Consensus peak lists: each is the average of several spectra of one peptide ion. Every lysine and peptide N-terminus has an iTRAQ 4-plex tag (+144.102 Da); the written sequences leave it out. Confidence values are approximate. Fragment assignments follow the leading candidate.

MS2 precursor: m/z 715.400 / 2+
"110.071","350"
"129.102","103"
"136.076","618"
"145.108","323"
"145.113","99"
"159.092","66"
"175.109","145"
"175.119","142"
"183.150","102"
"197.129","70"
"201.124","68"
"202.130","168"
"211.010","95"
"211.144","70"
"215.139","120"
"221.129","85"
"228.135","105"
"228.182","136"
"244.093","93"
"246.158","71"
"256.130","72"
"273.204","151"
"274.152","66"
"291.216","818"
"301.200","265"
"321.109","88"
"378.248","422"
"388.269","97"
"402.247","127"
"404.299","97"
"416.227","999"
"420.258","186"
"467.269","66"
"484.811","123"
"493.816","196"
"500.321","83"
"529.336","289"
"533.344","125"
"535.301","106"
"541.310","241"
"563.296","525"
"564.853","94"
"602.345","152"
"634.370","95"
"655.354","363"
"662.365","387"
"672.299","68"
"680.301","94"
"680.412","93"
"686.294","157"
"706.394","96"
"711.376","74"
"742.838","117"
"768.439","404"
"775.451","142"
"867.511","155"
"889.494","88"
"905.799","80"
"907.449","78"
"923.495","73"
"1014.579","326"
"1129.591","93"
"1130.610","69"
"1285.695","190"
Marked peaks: y1 (291.216); y2 (378.248); y3 (541.310); y4 (655.354); y5 (768.439); y6 (867.511); y7 (1014.579); b1 (202.130); b2 (301.200); b3 (416.227); b4 (563.296); b5 (662.365); b6 (775.451); b7 (889.494); a2 (273.204); a4 (535.301); a5 (634.370); precursor-H2O²⁺ (706.394); int(LN) (228.135); imm Y (136.076); intact tag (145.108)
Possible identities:
1. GVDFVLNYSK, 0.99
Elemental formula: C61[13C]6H104N14[15N]2O18
Calculated monoisotopic mass: 1428.7857 Da
Explained intensity: 58%
Residues whose order the peaks leave open: none

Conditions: Species of origin: Plasmodium falciparum. Peptide fragmentation: HCD.